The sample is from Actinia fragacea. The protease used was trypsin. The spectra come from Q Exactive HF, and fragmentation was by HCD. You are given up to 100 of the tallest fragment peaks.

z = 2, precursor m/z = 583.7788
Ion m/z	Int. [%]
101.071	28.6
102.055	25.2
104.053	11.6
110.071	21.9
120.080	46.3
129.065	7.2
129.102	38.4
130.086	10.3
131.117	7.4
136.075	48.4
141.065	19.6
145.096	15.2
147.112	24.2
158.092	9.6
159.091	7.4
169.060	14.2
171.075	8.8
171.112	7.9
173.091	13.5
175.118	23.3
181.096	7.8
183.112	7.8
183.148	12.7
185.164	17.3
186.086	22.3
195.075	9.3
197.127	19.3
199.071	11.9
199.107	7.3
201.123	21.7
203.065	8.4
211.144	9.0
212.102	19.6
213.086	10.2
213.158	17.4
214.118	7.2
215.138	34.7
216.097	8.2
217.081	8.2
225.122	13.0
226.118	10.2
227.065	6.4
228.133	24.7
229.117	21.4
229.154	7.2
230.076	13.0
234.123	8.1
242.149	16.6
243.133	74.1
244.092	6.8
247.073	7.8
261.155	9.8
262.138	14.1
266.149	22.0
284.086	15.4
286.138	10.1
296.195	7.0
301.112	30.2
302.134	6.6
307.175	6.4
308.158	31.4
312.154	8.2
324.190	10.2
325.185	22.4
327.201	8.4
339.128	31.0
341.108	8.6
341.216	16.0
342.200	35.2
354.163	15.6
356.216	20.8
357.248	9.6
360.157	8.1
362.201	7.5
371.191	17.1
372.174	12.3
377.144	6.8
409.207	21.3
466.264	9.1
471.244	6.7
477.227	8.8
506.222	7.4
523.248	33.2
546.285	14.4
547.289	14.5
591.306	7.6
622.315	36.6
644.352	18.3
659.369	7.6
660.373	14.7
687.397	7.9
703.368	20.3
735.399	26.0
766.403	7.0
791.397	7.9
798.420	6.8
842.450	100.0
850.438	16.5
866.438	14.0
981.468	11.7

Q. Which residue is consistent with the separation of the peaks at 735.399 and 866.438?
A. Gap 131.039: methionine (M), residue mass 131.040.

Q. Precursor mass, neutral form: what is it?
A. The expression (m/z − 1.00728) × 2 evaluates to 1165.543 Da.

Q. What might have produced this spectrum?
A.
1. ANDMLVNFDK, probability 99%

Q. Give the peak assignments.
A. 104.053 imm. M, 120.080 imm. F, 129.102 y1-H2O+, 130.086 y1-NH3+, 147.112 y1+, 158.092 a2+, 169.060 b2-NH3+, 186.086 b2+, 262.138 y2+, 284.086 b3-NH3+, 301.112 b3+, 327.201 internal LVN, 360.157 internal DML, 377.144 internal NFD, 409.207 y3+, 506.222 y4-NH3+, 523.248 y4+, 622.315 y5+, 735.399 y6+, 866.438 y7+, 981.468 y8+

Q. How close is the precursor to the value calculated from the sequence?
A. Theoretical m/z 583.7792; mass error -0.6 ppm.

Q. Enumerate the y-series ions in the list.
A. y1, y2, y3, y4, y5, y6, y7 and y8.

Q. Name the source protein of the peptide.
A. 45 kDa calcium-binding protein (LOC116293899, A0A6P8HX42, Actinia tenebrosa), residues 231 to 240.